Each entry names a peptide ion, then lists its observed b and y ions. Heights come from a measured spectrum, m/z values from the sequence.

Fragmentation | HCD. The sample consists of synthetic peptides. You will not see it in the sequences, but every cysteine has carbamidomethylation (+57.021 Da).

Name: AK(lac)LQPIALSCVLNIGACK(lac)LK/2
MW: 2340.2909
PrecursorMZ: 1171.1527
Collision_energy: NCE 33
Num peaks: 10
147.11 7 y1
260.20 7 y2
272.16 100 b2
385.24 48 b3
460.31 6 y3
513.30 9 b4
610.36 2 b5
748.40 8 y6
794.48 3 b7
907.56 5 b8

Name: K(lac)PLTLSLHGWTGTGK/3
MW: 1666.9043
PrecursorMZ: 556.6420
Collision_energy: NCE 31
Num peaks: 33
147.11 71 y1
204.13 30 y2
298.18 28 b2
305.18 12 y3
362.20 21 y4
411.26 49 b3
413.26 2 b7^2
422.21 44 y8^2
463.25 25 y5
478.75 9 y9^2
481.79 5 b8^2
510.30 14 b9^2
512.31 11 b4
522.27 15 y10^2
578.81 18 y11^2
625.39 5 b5
629.33 75 y12^2
649.33 17 y6
653.86 2 b11^2
682.37 4 b12^2
685.88 55 y13^2
706.35 100 y7
712.42 11 b6
734.40 84 y14^2
825.51 10 b7
843.41 40 y8
956.49 8 y9
962.57 1 b8
1019.59 1 b9
1043.53 25 y10
1156.61 12 y11
1257.66 8 y12
1370.74 1 y13

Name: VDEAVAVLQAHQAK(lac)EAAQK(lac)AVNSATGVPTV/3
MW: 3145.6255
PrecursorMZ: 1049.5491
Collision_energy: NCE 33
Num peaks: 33
110.07 1 H immonium
118.09 1 y1
215.10 3 b2
219.13 25 y2
316.19 100 y3
344.15 3 b3
415.18 12 b4
415.26 1 y4
514.25 5 b5
573.32 1 y6
585.29 10 b6
684.36 6 b7
766.91 1 b14^2
797.44 2 b8
831.43 4 b15^2
845.44 2 y9
866.95 4 b16^2
902.47 3 b17^2
925.50 1 b9
966.49 3 b18^2
996.54 3 b10
1066.55 12 b19^2
1102.07 2 b20^2
1133.59 3 b11
1208.63 1 b22^2
1252.14 1 b23^2
1261.65 3 b12
1332.69 8 b13
1532.81 7 b14
1661.85 6 b15
1732.89 8 b16
1803.92 6 b17
1931.98 4 b18